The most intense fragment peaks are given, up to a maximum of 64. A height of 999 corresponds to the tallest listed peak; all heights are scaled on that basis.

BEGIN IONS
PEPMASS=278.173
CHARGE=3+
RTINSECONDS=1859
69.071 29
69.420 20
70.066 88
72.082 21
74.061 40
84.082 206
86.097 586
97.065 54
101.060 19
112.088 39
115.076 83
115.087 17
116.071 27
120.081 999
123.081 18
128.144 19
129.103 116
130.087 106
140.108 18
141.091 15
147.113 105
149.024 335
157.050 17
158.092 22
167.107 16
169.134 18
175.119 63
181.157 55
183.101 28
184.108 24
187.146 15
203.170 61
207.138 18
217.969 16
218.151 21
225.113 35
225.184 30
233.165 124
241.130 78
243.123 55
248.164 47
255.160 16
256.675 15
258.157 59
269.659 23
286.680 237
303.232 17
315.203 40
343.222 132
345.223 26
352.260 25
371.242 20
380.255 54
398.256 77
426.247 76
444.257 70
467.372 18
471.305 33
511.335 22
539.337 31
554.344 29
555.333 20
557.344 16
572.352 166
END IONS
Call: FITRPAK
P(correct): 99%
Elemental formula: C39H65N11O9
Calculated mass: 831.4967 Da
Neutral mass: 831.497 Da
Fragment ions: 120.081 imm. F, 86.097 imm. L/I, 286.680 y(5)^2, 84.082 imm. K-NH3, 572.352 y(5), 343.222 y(6)^2, 233.165 a(2), 129.103 y(1)-H2O, 130.087 y(1)-NH3, 147.113 y(1), 70.066 imm. P, 426.247 int TRPA, 258.157 int TR, 74.061 y(1)^2, 315.203 y(3), 112.088 imm. R-NH3, 471.305 y(4), 554.344 y(5)-H2O, 218.151 y(2), 371.242 int ITR

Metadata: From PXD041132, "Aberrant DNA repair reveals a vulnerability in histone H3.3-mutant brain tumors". In terms of species, the sample is from Homo sapiens. Sample conditions: strain: U2OS; material: cells (histone gel bands from total extract). Enzyme: trypsin. Mass spectrometer Q Exactive HF, fragmentation HCD.